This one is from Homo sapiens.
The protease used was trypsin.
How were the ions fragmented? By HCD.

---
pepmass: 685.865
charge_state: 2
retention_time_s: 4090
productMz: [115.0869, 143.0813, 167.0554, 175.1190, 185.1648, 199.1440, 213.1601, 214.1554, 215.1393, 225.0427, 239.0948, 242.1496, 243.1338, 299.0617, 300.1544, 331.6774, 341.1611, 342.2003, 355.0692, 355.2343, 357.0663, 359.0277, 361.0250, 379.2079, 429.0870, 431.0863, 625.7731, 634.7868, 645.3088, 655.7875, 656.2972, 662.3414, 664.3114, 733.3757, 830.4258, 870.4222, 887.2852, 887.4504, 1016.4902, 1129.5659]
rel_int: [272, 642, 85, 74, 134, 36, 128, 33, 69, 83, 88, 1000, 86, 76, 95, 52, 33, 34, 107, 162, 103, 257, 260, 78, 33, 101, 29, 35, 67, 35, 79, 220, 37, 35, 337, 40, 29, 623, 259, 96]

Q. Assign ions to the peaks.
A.
- y1 +R, 175.1190
- y3 +GF, 379.2079
- y5 +PW, 662.3414
- y6 +A, 733.3757
- y7 +P, 830.4258
- y8 +G, 887.4504
- y9 +E, 1016.4902
- y10 +L, 1129.5659
- b1 +(carb)-V, 143.0813
- b2 +V, 242.1496
- b3 +L, 355.2343
- y5-NH3, 645.3088
- y8-NH3, 870.4222
- a1, 115.0869
- a2, 214.1554
- int VL-CO, 185.1648
- int VL, 213.1601
- int LE-CO, 215.1393
- int LE, 243.1338
- int LEG, 300.1544
- int PWG, 341.1611
- int VLE, 342.2003

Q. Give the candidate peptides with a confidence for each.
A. (carb)-VVLEGPAPWGFR - firm, 99%

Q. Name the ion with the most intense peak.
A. m/z 242.1496 is assigned as b2, that is, the first 2 residues (VV), charge 1+.